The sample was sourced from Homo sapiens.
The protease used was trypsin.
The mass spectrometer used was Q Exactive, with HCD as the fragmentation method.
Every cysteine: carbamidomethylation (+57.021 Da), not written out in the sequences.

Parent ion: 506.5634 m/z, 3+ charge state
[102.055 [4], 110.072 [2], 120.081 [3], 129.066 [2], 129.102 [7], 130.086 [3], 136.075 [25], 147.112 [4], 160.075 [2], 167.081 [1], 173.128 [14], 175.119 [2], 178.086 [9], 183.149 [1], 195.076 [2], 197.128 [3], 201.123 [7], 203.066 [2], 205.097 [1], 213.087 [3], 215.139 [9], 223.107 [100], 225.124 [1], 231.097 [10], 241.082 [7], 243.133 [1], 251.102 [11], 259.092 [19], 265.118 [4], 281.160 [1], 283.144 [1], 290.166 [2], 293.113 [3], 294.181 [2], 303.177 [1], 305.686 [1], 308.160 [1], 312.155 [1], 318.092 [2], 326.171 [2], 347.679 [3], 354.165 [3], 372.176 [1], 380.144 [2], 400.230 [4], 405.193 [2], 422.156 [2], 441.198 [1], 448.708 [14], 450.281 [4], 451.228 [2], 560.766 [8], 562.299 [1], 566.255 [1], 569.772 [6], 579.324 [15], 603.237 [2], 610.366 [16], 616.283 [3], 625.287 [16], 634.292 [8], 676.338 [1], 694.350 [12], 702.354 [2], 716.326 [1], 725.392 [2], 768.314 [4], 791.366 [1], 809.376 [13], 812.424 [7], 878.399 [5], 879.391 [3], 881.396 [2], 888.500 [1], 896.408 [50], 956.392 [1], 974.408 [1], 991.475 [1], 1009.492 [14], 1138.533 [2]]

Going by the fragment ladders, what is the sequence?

Neutral mass 1516.668 Da (precursor m/z 506.5634, 3+).

y-ion ladder, read starting at the C-terminus, from H2O plus a proton (19.018):
y1 147.112: +128.094 = K
y2 294.181: +147.069 = F
y3 450.281: +156.100 = R
y4 579.324: +129.043 = E
y5 694.350: +115.026 = D
y6 809.376: +115.026 = D
y7 896.408: +87.032 = S
y8 1009.492: +113.084 = L/I
y9 1138.533: +129.041 = E
Taking the last y ion from MH+ leaves 379.14 = a gap that this step does not resolve

b ions read from the N-terminal end; the starting point is a proton (1.007):
b2 251.102: +250.095 = a gap (could be S + Y, in either order)
b3 380.144: +129.042 = E

So far the sequence reads <gap 250.095>EELSDDERFK, with masses in place of the unread parts. Mass does not tell L from I, so L stands for either.

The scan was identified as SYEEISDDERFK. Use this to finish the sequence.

SY weighs 250.095, for the gap of 250.095.
The whole peptide comes to 1516.668 Da, against 1516.668 measured.

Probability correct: 99%
Peak annotations: {"102.06": "imm E", "120.08": "imm F", "129.10": "y1-H2O", "130.09": "y1-NH3", "136.08": "imm Y", "147.11": "y1", "173.13": "internal IS-CO", "201.12": "internal IS", "203.07": "internal SD", "215.14": "internal EI-CO", "223.11": "a2", "225.12": "internal EI-H2O", "231.10": "internal EE-CO", "241.08": "internal EE-H2O", "243.13": "internal EI", "251.10": "b2", "259.09": "internal EE", "265.12": "internal YE-CO", "281.16": "y4-H2O++", "290.17": "y4++", "293.11": "internal YE", "294.18": "y2", "318.09": "internal SDD", "347.68": "y5++", "354.17": "internal EEI-H2O", "372.18": "internal EEI", "380.14": "b3", "405.19": "y6++", "422.16": "internal YEE", "448.71": "y7++", "450.28": "y3", "560.77": "y9-H2O++", "562.30": "y4-NH3", "569.77": "y9++", "579.32": "y4", "625.29": "y10-H2O++", "634.29": "y10++", "676.34": "y5-H2O", "694.35": "y5", "791.37": "y6-H2O", "809.38": "y6", "878.40": "y7-H2O", "896.41": "y7", "991.48": "y8-H2O", "1009.49": "y8", "1138.53": "y9"}